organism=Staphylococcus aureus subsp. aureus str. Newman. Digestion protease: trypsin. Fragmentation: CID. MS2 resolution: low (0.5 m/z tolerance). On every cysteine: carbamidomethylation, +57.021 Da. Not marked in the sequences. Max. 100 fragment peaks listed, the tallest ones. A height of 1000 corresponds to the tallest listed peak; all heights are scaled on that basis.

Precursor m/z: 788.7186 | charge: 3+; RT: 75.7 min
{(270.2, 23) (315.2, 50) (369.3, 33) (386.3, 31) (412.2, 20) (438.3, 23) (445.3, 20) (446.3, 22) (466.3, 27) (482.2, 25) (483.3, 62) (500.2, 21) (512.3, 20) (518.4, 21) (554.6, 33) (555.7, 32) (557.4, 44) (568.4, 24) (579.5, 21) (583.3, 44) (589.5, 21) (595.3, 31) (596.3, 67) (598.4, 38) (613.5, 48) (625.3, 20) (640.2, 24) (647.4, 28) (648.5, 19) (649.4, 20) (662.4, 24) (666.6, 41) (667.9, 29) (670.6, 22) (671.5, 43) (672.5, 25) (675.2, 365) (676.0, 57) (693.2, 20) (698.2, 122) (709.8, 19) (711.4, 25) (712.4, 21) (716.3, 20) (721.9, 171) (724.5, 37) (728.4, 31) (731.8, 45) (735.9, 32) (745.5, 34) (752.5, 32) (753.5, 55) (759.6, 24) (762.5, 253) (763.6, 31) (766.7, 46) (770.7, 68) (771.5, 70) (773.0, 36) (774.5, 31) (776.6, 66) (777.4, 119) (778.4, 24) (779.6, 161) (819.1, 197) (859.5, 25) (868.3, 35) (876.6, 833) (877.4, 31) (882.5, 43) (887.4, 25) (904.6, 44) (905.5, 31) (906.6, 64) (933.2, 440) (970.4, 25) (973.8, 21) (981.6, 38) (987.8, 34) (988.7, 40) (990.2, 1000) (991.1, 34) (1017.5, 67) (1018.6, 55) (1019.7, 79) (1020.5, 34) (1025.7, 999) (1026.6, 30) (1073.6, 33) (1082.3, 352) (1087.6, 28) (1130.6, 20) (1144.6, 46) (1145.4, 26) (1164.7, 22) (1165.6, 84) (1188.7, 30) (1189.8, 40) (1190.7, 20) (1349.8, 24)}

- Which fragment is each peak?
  {"315.2": "b3", "386.3": "b4", "500.2": "b5", "613.5": "b6", "698.2": "y12++", "721.9": "y19+++", "728.4": "b7", "762.5": "y13++", "819.1": "y14++", "876.6": "y15++", "933.2": "y16++", "970.4": "b9", "990.2": "y17++", "1025.7": "y18++", "1082.3": "y19++"}

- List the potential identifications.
  - SNLANLDLEAQSEVYKNNADR (99%)

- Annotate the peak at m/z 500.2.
  The signal at m/z 500.2 is annotated b5: the first 5 residues (SNLAN), charge 1+.

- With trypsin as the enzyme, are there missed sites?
  1, after K16.

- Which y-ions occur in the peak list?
  y12, y13, y14, y15, y16, y17, y18 and y19.